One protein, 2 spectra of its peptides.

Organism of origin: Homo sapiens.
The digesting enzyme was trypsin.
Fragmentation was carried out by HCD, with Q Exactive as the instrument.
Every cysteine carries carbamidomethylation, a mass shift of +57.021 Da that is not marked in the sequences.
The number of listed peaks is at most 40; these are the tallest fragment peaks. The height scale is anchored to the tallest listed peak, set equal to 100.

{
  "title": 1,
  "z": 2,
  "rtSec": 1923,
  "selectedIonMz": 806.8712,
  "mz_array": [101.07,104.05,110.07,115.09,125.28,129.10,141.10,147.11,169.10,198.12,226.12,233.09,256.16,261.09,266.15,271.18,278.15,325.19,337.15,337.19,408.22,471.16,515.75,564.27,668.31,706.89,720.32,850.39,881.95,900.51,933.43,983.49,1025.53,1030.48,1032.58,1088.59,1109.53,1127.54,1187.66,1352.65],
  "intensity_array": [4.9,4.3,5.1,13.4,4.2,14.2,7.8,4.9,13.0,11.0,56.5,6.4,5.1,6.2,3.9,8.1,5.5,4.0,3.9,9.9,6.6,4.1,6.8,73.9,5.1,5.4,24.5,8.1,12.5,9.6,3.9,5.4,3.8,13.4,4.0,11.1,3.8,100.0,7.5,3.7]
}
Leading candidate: MEPQPPNVPESEMK (almost certain)
Peaks accounted for: Q immonium = 101.07 | M immonium = 104.05 | y1-H2O = 129.10 | y1 = 147.11 | internal PQ-CO = 198.12 | internal PQ = 226.12 | a2 = 233.09 | b2 = 261.09 | y2 = 278.15 | internal PPNV = 408.22 | y9^2+ = 515.75 | y10^2+ = 564.27 | y12-NH3^2+ = 668.31 | y6 = 720.32 | y8 = 933.43 | y9 = 1030.48 | y10-H2O = 1109.53 | y10 = 1127.54 | y12 = 1352.65

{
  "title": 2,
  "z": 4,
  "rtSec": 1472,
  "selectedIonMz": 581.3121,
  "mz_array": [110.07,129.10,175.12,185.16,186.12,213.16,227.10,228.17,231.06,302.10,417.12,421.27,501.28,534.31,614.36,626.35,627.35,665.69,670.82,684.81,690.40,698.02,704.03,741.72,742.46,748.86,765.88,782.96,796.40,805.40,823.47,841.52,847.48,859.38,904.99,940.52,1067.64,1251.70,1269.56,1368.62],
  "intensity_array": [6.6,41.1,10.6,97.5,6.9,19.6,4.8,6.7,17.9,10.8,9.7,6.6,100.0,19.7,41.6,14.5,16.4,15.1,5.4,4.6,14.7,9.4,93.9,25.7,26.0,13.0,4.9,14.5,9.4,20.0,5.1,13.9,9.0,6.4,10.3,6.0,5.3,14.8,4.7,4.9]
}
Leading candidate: VIDDADEGKKPSPEVKIPTQR (almost certain)
Peaks accounted for: y1 = 175.12 | a2 = 185.16 | internal GK = 186.12 | b2 = 213.16 | internal PE = 227.10 | internal VK = 228.17 | internal DD = 231.06 | internal DDA = 302.10 | internal DDAD = 417.12 | y7^2+ = 421.27 | y4 = 501.28 | y9^2+ = 534.31 | y5 = 614.36 | y11^2+ = 626.35 | y17^3+ = 627.35 | y18^3+ = 665.69 | y12^2+ = 690.40 | y19^3+ = 704.03 | y20^3+ = 741.72 | y6 = 742.46 | y14^2+ = 782.96 | y7 = 841.52 | y15^2+ = 847.48 | y16^2+ = 904.99 | y17^2+ = 940.52 | y11 = 1251.70

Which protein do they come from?
Cardiomyopathy-associated protein 5 (CMYA5, Q8N3K9).